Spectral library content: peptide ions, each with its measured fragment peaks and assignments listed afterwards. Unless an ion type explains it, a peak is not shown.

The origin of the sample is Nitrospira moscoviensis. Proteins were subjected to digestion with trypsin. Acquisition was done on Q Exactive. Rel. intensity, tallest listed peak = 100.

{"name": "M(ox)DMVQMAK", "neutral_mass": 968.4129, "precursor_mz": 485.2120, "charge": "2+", "mz_values": [72.081, 84.045, 84.081, 101.071, 104.053, 129.102, 130.086, 147.112, 200.137, 218.149, 263.068, 330.109, 349.190, 477.247, 576.308], "intensity_values": [66, 54, 97, 32, 59, 100, 68, 85, 22, 44, 29, 34, 49, 32, 39], "assignment": ["immonium V", "immonium Q-NH3", "immonium K-NH3", "immonium Q", "immonium M", "y1-H2O", "y1-NH3", "y1", "y2-H2O", "y2", "b2", "b3-CH4SO", "y3", "y4", "y5"]}
Confidence in the match: 95%

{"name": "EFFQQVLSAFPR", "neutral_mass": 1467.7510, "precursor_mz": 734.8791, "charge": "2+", "mz_values": [120.081, 175.119, 249.122, 255.144, 259.106, 272.170, 276.133, 277.116, 419.237, 490.275, 577.308, 690.391, 789.458, 917.509, 1028.545, 1045.569], "intensity_values": [100, 15, 36, 12, 12, 28, 18, 20, 11, 7, 33, 34, 30, 22, 10, 9], "assignment": ["immonium F", "y1", "a2", "y2-NH3", "b2-H2O", "y2", "int FQ", "b2", "y3", "y4", "y5", "y6", "y7", "y8", "y9-NH3", "y9"]}
Confidence in the match: 99%

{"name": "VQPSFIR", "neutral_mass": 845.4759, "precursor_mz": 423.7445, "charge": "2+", "mz_values": [60.045, 70.066, 72.081, 84.044, 86.097, 101.071, 112.087, 120.081, 157.096, 158.092, 175.118, 185.091, 211.107, 226.118, 228.133, 310.181, 314.147, 332.159, 365.205, 417.256, 435.269, 522.299, 619.353], "intensity_values": [3, 30, 100, 4, 75, 3, 5, 17, 2, 4, 13, 3, 9, 2, 7, 3, 3, 3, 3, 4, 2, 3, 24], "assignment": ["immonium S", "immonium P", "immonium V", "immonium Q-NH3", "immonium L/I", "immonium Q", "immonium R-NH3", "immonium F", "int PS-CO", "y1-NH3", "y1", "int PS", "b2-NH3", "int QP", "b2", "y5^2", "int PSF-H2O", "int PSF", "y6-H2O^2", "y3-H2O", "y3", "y4", "y5"]}
Confidence in the match: 90%

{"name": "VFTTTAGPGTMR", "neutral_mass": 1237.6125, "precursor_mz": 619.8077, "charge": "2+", "mz_values": [120.080, 175.119, 219.148, 247.143, 561.272, 601.279, 689.333, 790.376, 891.422, 992.479], "intensity_values": [100, 54, 87, 34, 15, 12, 40, 31, 21, 51], "assignment": ["immonium F", "y1", "a2", "b2", "y5", "y6-NH3", "y7", "y8", "y9", "y10"]}
Confidence in the match: 90%

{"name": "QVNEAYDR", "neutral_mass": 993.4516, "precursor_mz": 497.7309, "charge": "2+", "mz_values": [72.081, 84.045, 87.055, 101.071, 112.087, 136.075, 175.118, 200.139, 210.124, 211.107, 244.092, 273.119, 290.144, 315.131, 325.148, 453.208, 488.726, 524.244, 635.274, 653.282, 767.329], "intensity_values": [27, 29, 29, 25, 22, 18, 100, 78, 20, 29, 19, 13, 27, 14, 22, 53, 29, 58, 16, 32, 65], "assignment": ["immonium V", "immonium E-H2O", "immonium N", "a1", "immonium R-NH3", "immonium Y", "y1", "a2", "b2-H2O", "b2-NH3", "int NE", "y2-NH3", "y2", "int NEA", "b3-NH3", "y3", "parent-H2O^2", "y4", "y5-H2O", "y5", "y6"]}
Confidence in the match: 99%